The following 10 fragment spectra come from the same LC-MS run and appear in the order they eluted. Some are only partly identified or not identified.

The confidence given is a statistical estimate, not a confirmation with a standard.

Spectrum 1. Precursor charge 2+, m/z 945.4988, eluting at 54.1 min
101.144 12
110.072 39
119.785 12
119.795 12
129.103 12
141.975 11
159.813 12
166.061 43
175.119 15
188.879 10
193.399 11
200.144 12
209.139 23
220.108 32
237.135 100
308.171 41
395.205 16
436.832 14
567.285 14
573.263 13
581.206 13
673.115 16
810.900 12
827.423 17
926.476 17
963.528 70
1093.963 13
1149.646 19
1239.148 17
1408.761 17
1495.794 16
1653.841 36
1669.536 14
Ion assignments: y1 175.119, y5 567.285, y9 963.528, b2 237.135, b3 308.171, b4 395.205, b10 926.476, a2 209.139, imm. H 110.072
Putative peptide: VHASSGTTGKPTVVGYTAR as its M+1 isotope
Chance of being right: 0.90
Molecular formula: C81H133N25O27
Theoretical neutral mass: 1887.9803 Da
Order taken from the database: V1-H2, S5-K10, P11-V14, G15-A18

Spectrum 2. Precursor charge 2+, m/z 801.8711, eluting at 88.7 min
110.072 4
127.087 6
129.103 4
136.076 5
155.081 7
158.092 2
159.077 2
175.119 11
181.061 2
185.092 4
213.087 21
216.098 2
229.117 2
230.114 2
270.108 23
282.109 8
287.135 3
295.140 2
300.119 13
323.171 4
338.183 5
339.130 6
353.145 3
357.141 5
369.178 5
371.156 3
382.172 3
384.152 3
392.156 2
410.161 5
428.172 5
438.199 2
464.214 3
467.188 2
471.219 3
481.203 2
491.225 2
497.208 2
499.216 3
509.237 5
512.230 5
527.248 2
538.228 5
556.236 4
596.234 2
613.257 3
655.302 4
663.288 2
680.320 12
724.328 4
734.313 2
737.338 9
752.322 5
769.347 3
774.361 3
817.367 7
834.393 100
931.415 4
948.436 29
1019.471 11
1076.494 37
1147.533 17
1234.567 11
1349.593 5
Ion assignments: y1 175.119, y2 338.183, y3 512.230, y5 680.320, y6 737.338, y7 834.393, y8 948.436, y9 1019.471, y10 1076.494, y11 1147.533, y12 1234.567, y13 1349.593, b4 369.178, b6 527.248, b8 655.302, b9 769.347, y1-NH3 158.092, y5-NH3 663.288, y7-NH3 817.367, y8-NH3 931.415, b5-H2O 438.199, b6-H2O 509.237, a2 129.103, int. GP-CO 127.087, int. GP 155.081, int. SA 159.077, int. PD-CO 185.092, int. PD 213.087, int. SAG 216.098, int. GPD 270.108, int. PDS-H2O 282.109, int. SAGA 287.135, int. PDS 300.119, int. PGPA 323.171, int. GPDS 357.141, int. PDSA 371.156, int. PDSAGA 499.216, imm. Y 136.076
Putative peptide: VGPDSAGANPGPAC[Propionamide]YR
Chance of being right: 0.75

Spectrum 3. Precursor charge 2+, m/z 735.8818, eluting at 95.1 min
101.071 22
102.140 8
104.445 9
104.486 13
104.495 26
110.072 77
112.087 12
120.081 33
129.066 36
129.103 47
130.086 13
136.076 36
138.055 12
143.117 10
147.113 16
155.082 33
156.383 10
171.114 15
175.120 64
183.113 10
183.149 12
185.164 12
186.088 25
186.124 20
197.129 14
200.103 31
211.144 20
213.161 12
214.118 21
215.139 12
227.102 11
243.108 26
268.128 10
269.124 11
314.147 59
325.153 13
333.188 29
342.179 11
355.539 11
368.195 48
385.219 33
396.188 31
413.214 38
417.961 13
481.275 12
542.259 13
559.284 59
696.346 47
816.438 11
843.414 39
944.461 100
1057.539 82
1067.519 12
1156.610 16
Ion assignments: y1 175.120, y3 333.188, y5 559.284, y6 696.346, y7 843.414, y8 944.461, y9 1057.539, y10 1156.610, b2 129.066, b3 200.103, b4 314.147, b5 413.214, y5-NH3 542.259, b5-NH3 396.188, a2 101.071, a5 385.219, int. VI-CO 185.164, int. AN 186.088, int. NV-CO 186.124, int. IT-H2O 197.129, int. VI 213.161, int. NV 214.118, int. IT 215.139, int. PE 227.102, int. GAN 243.108, int. GANV 342.179, imm. H 110.072, imm. R-NH3 112.087, imm. F 120.081
Putative peptide: AGANVITFHPEASR as its M+1 isotope
Chance of being right: 0.99
Molecular formula: C64H100N20O20
Theoretical neutral mass: 1468.7423 Da
Order taken from the database: A1-G2, P10-E11, A12-S13

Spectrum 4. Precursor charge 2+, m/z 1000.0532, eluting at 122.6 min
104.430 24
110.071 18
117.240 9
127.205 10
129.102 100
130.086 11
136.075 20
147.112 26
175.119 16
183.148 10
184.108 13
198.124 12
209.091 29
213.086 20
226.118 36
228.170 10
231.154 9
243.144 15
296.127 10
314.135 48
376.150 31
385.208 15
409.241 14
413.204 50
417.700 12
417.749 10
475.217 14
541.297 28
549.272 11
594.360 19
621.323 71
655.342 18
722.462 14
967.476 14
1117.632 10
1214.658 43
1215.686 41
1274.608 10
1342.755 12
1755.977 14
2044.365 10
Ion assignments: y1 147.112, y3 409.241, y5 621.323, y10 1117.632, y11 1214.658, y12 1342.755, b2 243.144, b6 655.342, y1-H2O 129.102, y1-NH3 130.086, y2-H2O 228.170, b2-NH3 226.118, int. PSE 314.135, int. PDY 376.150, int. PSEV 413.204, int. VPDY 475.217, int. PSEVK 541.297, int. PVALNV 594.360, imm. Y 136.075
Putative peptide: NKPSEVKPVALNVPDYVK as its M+2 isotope
Chance of being right: 0.90
Molecular formula: C91H149N23O27
Theoretical neutral mass: 1996.0993 Da
Order taken from the database: N1-K2, P3-V6, V9-V13, P14-D15, Y16-V17

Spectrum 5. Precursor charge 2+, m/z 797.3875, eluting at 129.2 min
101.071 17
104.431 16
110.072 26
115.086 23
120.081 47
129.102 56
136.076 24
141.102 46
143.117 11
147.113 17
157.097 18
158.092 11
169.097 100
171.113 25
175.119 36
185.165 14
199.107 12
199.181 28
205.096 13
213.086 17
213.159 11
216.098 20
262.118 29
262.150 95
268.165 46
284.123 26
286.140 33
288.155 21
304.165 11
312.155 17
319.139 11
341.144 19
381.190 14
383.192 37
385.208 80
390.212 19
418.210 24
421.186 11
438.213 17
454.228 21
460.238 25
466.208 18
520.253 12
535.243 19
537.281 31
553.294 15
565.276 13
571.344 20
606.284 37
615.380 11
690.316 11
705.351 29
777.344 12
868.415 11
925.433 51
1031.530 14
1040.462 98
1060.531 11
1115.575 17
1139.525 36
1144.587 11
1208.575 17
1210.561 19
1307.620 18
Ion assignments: y1 175.119, y2 262.150, y5 535.243, y6 606.284, y7 705.351, y8 868.415, y9 925.433, y10 1040.462, y11 1139.525, y12 1210.561, y13 1307.620, b2 171.113, b3 286.140, b4 383.192, b5 454.228, b6 553.294, y1-NH3 158.092, a2 143.117, int. PAV 268.165, int. DPA 284.123, int. GDPA 341.144, imm. Y 136.076
Putative peptide: LGDPAVDGYVAASDSR as its M+1 isotope
Chance of being right: 0.99
Molecular formula: C67H105N19O26
Theoretical neutral mass: 1591.7478 Da
Order taken from the database: L1-G2, A12-D14

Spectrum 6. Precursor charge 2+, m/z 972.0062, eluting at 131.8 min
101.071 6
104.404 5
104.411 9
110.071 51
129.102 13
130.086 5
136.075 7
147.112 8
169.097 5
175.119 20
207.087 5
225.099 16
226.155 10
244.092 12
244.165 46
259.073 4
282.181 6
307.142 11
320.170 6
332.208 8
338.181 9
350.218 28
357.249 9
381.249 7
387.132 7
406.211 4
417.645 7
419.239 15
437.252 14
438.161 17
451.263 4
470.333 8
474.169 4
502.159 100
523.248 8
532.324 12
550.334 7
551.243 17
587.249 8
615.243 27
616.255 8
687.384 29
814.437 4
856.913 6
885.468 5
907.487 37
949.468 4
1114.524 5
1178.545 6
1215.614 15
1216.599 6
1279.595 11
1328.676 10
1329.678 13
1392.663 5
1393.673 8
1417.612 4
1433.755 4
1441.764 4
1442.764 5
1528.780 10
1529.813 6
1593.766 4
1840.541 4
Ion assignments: y1 175.119, y8 949.468, y10 1178.545, y11 1279.595, y12 1392.663, b3 350.218, b4 437.252, b5 550.334, y12-CH4SO 1328.676, y13-CH4SO 1441.764, y15-NH3^2+ 856.913, b3-H2O 332.208, b4-H2O 419.239, b5-H2O 532.324, int. HSI-H2O 320.170, int. HSI 338.181, int. HSII 451.263, imm. H 110.071, y12-CH4SO isotope 1329.678, y12 isotope 1393.673, y13-CH4SO isotope 1442.764
Putative peptide: LVHSIITNDM[Oxidation]LNGETIR as its M+1 isotope
Chance of being right: 0.90
Molecular formula: C82H140N24O28S
Theoretical neutral mass: 1940.9990 Da
Order taken from the database: L1-H3, N8-D9, M10-I16

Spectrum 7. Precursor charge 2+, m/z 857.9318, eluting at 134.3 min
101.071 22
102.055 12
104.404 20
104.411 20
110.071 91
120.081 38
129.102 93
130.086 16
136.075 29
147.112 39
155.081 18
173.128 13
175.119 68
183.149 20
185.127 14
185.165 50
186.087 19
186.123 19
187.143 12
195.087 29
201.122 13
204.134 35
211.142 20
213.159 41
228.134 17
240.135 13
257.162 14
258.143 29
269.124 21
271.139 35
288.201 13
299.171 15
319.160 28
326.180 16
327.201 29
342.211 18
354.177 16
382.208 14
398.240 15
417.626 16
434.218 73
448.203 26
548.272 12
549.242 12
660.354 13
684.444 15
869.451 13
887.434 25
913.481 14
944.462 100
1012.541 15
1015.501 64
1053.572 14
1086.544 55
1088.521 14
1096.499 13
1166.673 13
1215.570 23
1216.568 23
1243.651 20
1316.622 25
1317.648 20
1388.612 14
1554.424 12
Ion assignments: y1 175.119, y4 434.218, y5 549.242, y8 887.434, y9 944.462, y10 1015.501, y11 1086.544, y12 1215.570, y13 1316.622, b2 213.159, b3 327.201, b4 398.240, a2 185.165, int. LNA 299.171, imm. Q 101.071, imm. E 102.055, y12 isotope 1216.568
Putative peptide: VLNATEAAGPIQDGMAR as its M+1 isotope
Chance of being right: 0.99
Molecular formula: C71H120N22O25S
Theoretical neutral mass: 1712.8516 Da
Order taken from the database: V1-L2, P10-Q12, G14-A16

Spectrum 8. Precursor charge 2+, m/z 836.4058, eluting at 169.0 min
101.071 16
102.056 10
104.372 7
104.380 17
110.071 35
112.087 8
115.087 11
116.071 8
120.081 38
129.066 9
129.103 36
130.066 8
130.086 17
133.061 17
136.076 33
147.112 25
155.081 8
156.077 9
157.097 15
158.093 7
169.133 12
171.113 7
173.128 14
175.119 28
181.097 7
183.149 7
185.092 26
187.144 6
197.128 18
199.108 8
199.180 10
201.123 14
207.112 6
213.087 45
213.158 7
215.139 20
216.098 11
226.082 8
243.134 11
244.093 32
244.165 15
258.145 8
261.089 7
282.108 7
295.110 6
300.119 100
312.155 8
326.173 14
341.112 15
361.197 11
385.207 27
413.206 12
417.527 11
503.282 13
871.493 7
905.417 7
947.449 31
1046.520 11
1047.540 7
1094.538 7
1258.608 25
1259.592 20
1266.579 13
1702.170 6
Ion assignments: y1 147.112, y5 503.282, y9 947.449, y10 1046.520, y12 1258.608, b2 185.092, b3 300.119, b4 413.206, y1-H2O 129.103, y1-NH3 130.086, b3-H2O 282.108, a2 157.097, a4 385.207, int. PDV 312.155, int. PDL 326.173, imm. E 102.056
Putative peptide: SPDLPDVPTMDEAGVK as its M+1 isotope
Chance of being right: 0.90
Molecular formula: C71H115N17O27S
Theoretical neutral mass: 1669.7869 Da
Order taken from the database: S1-P2, P5-D6, P8-D11, E12-V15

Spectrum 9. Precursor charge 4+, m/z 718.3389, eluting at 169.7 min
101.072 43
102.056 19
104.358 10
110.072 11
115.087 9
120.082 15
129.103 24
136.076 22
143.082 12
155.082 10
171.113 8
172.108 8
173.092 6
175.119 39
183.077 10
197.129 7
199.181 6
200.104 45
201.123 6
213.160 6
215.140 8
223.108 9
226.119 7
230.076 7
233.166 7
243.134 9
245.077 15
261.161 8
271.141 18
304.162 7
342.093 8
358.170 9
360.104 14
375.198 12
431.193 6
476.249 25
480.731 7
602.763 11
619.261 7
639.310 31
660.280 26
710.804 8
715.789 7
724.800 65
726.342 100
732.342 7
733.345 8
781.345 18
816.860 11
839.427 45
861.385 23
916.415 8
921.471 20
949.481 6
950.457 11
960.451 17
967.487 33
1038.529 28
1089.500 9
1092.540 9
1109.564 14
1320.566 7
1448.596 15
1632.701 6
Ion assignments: y1 175.119, y2 304.162, y3 375.198, y4 476.249, y5 639.310, y6 726.342, y7 839.427, y8 967.487, y9 1038.529, y10 1109.564, b6 619.261, b7 732.342, b8 861.385, b8^2+ 431.193, b9 960.451, b9^2+ 480.731, b10 1089.500, b11^2+ 602.763, b12^2+ 660.280, b13 1448.596, b13^2+ 724.800, b14^2+ 781.345, b15 1632.701, b15^2+ 816.860, b17^2+ 916.415, y3-NH3 358.170, y8-H2O 949.481, y8-NH3 950.457, y10-NH3 1092.540, b13-H2O^2+ 715.789, a2 101.072, int. AA-CO 115.087, int. AA 143.082, int. TA-H2O 155.082, int. AQ-CO 172.108, int. TA 173.092, int. TL-H2O 197.129, int. AQ 200.104, int. LS 201.123, int. TL 215.140, int. LE 243.134, int. ED 245.077, int. AQA 271.141, int. EDD-H2O 342.093, int. EDD 360.104, imm. E 102.056, imm. H 110.072, imm. Y 136.076, b7 isotope 733.345
Putative peptide: AGHDHTLEVEDDELAQAAQLSYTAER as its M+1 isotope
Chance of being right: 0.99
Molecular formula: C120H185N35O47
Theoretical neutral mass: 2868.3162 Da
Order taken from the database: A1-T6

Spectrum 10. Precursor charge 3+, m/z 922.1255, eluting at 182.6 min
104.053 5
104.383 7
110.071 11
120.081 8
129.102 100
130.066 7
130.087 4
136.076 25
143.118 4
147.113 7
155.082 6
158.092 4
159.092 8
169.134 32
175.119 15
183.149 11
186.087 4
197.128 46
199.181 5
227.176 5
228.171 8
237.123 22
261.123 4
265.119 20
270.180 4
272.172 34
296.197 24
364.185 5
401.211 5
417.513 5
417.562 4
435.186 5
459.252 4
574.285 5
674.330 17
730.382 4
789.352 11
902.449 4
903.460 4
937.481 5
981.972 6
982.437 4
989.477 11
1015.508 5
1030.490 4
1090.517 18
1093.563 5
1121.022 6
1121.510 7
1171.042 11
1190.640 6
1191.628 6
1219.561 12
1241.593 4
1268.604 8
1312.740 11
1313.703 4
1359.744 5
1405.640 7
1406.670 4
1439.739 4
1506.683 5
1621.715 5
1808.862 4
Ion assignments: y1 175.119, y2 272.172, y3 401.211, y5 674.330, y6 789.352, y7 902.449, y8 989.477, y9 1090.517, y10 1219.561, y11 1405.640, y12 1506.683, y13 1621.715, y17^2+ 981.972, y19^2+ 1121.022, y22^2+ 1268.604, b2 228.171, y1-NH3 158.092, int. VPV 296.197, int. VYDG 435.186, int. PVVYD 574.285, imm. Y 136.076, imm. W 159.092, y7 isotope 903.460
Putative peptide: KVPVVYDGVGKDTWETSLDC[Carbamidomethyl]IEPR as its M+1 isotope
Chance of being right: 0.99
Molecular formula: C122H191N31O40S
Theoretical neutral mass: 2762.3585 Da
Order taken from the database: K1-V2, P3-V5, Y6-D7, G8-K11, C20-I21

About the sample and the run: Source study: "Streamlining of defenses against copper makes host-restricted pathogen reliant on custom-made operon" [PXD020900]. The sample originates from Bordetella bronchiseptica. Conditions of this sample: material: cells; medium: Stainer-Scholte medium. Enzyme: trypsin. Spectra from Q Exactive.